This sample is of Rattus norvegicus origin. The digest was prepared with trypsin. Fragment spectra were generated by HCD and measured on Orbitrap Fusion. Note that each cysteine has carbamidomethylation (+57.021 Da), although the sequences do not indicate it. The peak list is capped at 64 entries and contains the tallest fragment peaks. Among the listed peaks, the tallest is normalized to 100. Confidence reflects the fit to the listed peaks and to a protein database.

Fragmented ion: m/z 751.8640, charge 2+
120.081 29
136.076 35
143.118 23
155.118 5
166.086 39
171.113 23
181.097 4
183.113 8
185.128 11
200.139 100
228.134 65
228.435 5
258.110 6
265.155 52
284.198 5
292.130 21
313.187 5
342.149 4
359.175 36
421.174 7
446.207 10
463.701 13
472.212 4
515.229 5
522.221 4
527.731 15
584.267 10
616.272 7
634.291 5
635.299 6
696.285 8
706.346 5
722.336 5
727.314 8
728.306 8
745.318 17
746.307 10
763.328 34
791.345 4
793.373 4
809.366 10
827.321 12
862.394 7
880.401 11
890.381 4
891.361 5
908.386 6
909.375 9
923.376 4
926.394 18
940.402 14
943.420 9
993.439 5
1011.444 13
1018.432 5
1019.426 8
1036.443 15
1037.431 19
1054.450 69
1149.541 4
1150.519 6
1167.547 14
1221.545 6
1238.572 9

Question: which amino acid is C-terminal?
F, phenylalanine.

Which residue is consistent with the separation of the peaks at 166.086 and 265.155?
The peaks are 99.069 apart, matching valine (V) with residue mass 99.068.

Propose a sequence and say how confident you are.
NLMSSTEYQIAVF (0.99)

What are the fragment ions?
[(120.081, "immonium F"), (136.076, "immonium Y"), (143.118, "int AV-CO"), (166.086, "y1"), (171.113, "int AV"), (185.128, "int IA"), (200.139, "a2"), (228.134, "b2"), (265.155, "y2"), (284.198, "int IAV"), (292.130, "int YQ"), (313.187, "int QIA"), (342.149, "b3-NH3"), (359.175, "b3"), (421.174, "int EYQ"), (446.207, "b4"), (515.229, "b5-H2O"), (522.221, "int TEYQ"), (616.272, "b6-H2O"), (634.291, "b6"), (745.318, "b7-H2O"), (746.307, "b7-NH3"), (763.328, "b7"), (908.386, "b8-H2O"), (909.375, "b8-NH3"), (926.394, "b8"), (1036.443, "b9-H2O"), (1037.431, "b9-NH3"), (1054.450, "b9"), (1150.519, "b10-NH3"), (1221.545, "b11-NH3"), (1238.572, "b11")]

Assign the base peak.
The peak at m/z 200.139 comes from a2, that is, the first 2 residues (NL), charge 1+, minus CO.

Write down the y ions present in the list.
y1 and y2.